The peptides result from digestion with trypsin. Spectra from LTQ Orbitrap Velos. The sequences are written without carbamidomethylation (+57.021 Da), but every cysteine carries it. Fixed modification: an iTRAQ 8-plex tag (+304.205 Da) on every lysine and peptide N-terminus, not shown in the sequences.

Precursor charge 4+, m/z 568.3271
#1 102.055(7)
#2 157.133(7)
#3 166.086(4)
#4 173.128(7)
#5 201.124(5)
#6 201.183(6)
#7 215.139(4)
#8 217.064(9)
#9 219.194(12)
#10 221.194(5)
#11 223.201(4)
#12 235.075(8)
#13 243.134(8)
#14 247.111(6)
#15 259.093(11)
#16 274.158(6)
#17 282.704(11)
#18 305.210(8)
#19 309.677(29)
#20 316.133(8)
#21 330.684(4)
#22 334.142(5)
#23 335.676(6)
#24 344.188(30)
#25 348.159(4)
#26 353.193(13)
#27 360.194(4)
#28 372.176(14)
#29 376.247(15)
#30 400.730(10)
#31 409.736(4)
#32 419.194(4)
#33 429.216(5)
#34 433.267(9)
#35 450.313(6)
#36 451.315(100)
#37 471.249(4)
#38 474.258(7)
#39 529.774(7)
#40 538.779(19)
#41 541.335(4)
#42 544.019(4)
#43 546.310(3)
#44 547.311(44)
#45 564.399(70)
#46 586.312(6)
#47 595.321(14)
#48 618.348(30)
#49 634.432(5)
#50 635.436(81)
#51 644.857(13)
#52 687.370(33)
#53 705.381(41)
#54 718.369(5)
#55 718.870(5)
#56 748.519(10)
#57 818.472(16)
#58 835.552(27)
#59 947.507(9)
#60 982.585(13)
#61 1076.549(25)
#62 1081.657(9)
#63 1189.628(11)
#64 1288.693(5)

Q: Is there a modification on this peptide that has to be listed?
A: Yes, the peptide is modified: oxidation on M11.

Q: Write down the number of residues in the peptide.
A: It has 16 residues.

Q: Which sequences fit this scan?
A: AGNASLEEIVM[+15.9949]SLALK 99%

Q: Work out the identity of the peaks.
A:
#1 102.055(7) immonium E
#2 157.133(7) n/a
#3 166.086(4) n/a
#4 173.128(7) int(SL-CO)
#5 201.124(5) int(SL)
#6 201.183(6) n/a
#7 215.139(4) int(LE-CO)
#8 217.064(9) int(M[+15.9949]S-H2O)
#9 219.194(12) n/a
#10 221.194(5) n/a
#11 223.201(4) n/a
#12 235.075(8) int(M[+15.9949]S)
#13 243.134(8) int(LE)
#14 247.111(6) int(VM[+15.9949])
#15 259.093(11) int(EE)
#16 274.158(6) n/a
#17 282.704(11) y2++
#18 305.210(8) cleaved tag
#19 309.677(29) n/a
#20 316.133(8) int(VM[+15.9949]S-H2O)
#21 330.684(4) n/a
#22 334.142(5) int(VM[+15.9949]S)
#23 335.676(6) n/a
#24 344.188(30) n/a
#25 348.159(4) int(M[+15.9949]SL)
#26 353.193(13) n/a
#27 360.194(4) int(IVM[+15.9949])
#28 372.176(14) int(LEE)
#29 376.247(15) b1
#30 400.730(10) n/a
#31 409.736(4) n/a
#32 419.194(4) int(M[+15.9949]SLA)
#33 429.216(5) n/a
#34 433.267(9) b2
#35 450.313(6) n/a
#36 451.315(100) y1
#37 471.249(4) n/a
#38 474.258(7) n/a
#39 529.774(7) n/a
#40 538.779(19) n/a
#41 541.335(4) y7++
#42 544.019(4) n/a
#43 546.310(3) n/a
#44 547.311(44) b3
#45 564.399(70) y2
#46 586.312(6) n/a
#47 595.321(14) n/a
#48 618.348(30) b4
#49 634.432(5) n/a
#50 635.436(81) y3
#51 644.857(13) n/a
#52 687.370(33) b5-H2O
#53 705.381(41) b5
#54 718.369(5) n/a
#55 718.870(5) n/a
#56 748.519(10) y4
#57 818.472(16) b6
#58 835.552(27) y5
#59 947.507(9) b7
#60 982.585(13) y6
#61 1076.549(25) b8
#62 1081.657(9) y7
#63 1189.628(11) b9
#64 1288.693(5) b10